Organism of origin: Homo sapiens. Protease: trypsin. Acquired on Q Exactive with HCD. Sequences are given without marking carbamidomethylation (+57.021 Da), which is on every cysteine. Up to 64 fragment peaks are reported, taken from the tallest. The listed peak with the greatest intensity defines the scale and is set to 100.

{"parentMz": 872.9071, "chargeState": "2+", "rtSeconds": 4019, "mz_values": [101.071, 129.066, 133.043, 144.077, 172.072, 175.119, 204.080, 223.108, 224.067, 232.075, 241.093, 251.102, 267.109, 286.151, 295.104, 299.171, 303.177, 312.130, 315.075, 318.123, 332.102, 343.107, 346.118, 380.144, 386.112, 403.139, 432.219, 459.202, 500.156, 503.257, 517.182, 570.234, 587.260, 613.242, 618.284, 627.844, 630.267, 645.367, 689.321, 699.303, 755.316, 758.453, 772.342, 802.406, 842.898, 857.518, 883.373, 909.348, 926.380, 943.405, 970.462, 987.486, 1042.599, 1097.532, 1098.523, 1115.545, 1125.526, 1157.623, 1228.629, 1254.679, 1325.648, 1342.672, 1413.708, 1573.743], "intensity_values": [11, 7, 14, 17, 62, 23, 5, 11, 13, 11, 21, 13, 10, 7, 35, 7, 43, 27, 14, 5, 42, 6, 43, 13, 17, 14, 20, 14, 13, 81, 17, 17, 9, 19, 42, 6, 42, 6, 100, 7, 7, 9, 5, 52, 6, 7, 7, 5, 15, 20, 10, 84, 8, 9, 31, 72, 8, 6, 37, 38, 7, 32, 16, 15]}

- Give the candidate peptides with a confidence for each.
  [+43.0058]-QCANLQNAIADAEQR
Confidence: fairly high
Alternative assignments: none found

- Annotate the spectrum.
  - 101.071: imm Q
- 133.043: imm C(cam)
- 144.077: a1
- 172.072: b1
- 175.119: y1
- 204.080: CA-28 internal
- 232.075: CA internal
- 286.151: y2-17
- 299.171: ANL internal
- 303.177: y2
- 315.075: b2-17
- 332.102: b2
- 346.118: CAN internal
- 386.112: b3-17
- 403.139: b3
- 432.219: y3
- 459.202: CANL internal
- 500.156: b4-17
- 503.257: y4
- 517.182: b4
- 613.242: b5-17
- 618.284: y5
- 630.267: b5
- 689.321: y6
- 802.406: y7
- 926.380: b8-17
- 943.405: b8
- 970.462: y9-17
- 987.486: y9
- 1097.532: y10-18
- 1098.523: y10-17
- 1115.545: y10
- 1228.629: y11
- 1325.648: y12-17
- 1342.672: y12
- 1413.708: y13
- 1573.743: y14

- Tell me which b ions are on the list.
  b1, b2, b3, b4, b5 and b8.

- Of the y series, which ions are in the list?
  y1, y2, y3, y4, y5, y6, y7, y9, y10, y11, y12, y13 and y14.

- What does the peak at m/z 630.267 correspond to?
  The m/z 630.267 peak is b5, meaning the first 5 residues (QCANL), charge 1+.